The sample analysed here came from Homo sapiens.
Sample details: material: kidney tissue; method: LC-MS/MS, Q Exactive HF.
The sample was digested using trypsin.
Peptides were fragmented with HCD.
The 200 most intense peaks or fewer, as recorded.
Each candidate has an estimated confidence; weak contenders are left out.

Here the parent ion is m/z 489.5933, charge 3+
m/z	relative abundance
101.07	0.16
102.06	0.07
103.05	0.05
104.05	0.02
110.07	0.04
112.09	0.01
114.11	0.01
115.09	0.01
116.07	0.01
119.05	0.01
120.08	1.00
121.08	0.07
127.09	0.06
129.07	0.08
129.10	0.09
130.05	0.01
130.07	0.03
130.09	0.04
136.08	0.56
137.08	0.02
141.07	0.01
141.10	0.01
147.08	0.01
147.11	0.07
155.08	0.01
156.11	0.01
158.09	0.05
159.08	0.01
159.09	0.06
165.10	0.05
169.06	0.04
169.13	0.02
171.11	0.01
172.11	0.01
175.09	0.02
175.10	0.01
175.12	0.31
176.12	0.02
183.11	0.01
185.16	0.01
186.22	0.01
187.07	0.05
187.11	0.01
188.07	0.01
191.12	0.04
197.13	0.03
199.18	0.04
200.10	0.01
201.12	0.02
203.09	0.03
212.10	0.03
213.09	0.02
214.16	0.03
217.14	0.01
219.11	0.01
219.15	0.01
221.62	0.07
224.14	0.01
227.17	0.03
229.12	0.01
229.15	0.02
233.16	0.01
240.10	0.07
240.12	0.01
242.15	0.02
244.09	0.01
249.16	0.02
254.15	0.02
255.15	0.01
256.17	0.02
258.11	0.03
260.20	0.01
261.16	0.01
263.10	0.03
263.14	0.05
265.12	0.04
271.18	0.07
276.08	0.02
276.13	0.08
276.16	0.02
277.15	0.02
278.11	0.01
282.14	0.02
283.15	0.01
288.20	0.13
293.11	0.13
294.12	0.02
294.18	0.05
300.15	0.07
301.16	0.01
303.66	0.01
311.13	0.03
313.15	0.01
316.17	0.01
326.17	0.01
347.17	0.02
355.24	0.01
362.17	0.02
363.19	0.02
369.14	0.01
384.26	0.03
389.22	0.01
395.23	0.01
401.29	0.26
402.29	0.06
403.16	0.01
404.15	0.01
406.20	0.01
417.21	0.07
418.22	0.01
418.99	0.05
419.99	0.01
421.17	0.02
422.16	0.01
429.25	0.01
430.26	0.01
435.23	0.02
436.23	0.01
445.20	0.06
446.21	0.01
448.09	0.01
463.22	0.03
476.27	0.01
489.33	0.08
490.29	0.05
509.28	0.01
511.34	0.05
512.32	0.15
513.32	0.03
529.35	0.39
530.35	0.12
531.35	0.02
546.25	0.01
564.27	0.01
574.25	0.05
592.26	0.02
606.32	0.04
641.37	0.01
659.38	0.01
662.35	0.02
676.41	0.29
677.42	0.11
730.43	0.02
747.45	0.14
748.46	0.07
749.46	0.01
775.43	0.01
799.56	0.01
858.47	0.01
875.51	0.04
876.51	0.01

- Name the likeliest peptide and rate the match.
  * EGLYEQAFQLLR, 99%

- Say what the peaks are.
  101.07 is immonium Q, 102.06 is a1, 112.09 is immonium R-17, 120.08 is immonium F, 121.08 is immonium F isotope, 136.08 is immonium Y, 137.08 is immonium Y isotope, 158.09 is y1-17, 159.08 is a2, 169.06 is b2-18, 171.11 is GL internal, 172.11 is QA-28 internal, 175.12 is y1, 176.12 is y1 isotope, 187.07 is b2, 188.07 is b2 isotope, 191.12 is AF-28 internal, 199.18 is LL-28 internal, 200.10 is QA internal, 214.16 is QL-28 internal, 219.11 is AF internal, 227.17 is LL internal, 240.10 is EQ-18 internal, 242.15 is QL internal, 249.16 is LY-28 internal, 258.11 is EQ internal, 265.12 is YE-28 internal, 271.18 is y2-17, 276.13 is FQ internal, 277.15 is LY internal, 282.14 is b3-18, 288.20 is y2, 293.11 is YE internal, 294.12 is YE internal isotope, 300.15 is b3, 301.16 is b3 isotope, 347.17 is QAF internal, 355.24 is QLL internal, 384.26 is y3-17, 389.22 is FQL internal, 401.29 is y3, 402.29 is y3 isotope, 403.16 is YEQ-18 internal, 406.20 is LYE internal, 421.17 is YEQ internal, 435.23 is a4, 445.20 is b4-18, 446.21 is b4-18 isotope, 463.22 is b4, 511.34 is y4-18, 512.32 is y4-17, 513.32 is y4-17 isotope, 529.35 is y4, 530.35 is y4 isotope, 531.35 is y4 2nd isotope, 564.27 is a5, 574.25 is b5-18, 592.26 is b5, 659.38 is y5-17, 676.41 is y5, 677.42 is y5 isotope, 730.43 is y6-17, 747.45 is y6, 748.46 is y6 isotope, 749.46 is y6 2nd isotope, 875.51 is y7, 876.51 is y7 isotope

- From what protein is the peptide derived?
  Tumor necrosis factor receptor type 1-associated DEATH domain protein (TRADD, Q15628), residues 259 to 270.